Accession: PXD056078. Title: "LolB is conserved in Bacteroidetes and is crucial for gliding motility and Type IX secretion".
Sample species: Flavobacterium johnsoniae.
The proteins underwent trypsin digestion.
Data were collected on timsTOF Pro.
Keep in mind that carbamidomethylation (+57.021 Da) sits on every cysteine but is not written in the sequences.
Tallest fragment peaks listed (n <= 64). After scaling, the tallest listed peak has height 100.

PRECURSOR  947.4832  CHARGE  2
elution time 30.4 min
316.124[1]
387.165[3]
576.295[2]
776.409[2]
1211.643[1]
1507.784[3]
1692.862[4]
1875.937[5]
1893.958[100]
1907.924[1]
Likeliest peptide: SNNAPISYATVSLKEN(deam)GK - moderate, 80% / none of these - very low, 20%
Neutral mass: 1892.952 Da
Annotation: 576.30: y5, 776.41: y7, 1507.78: y14, 1692.86: y16, 316.12: b3, 387.17: b4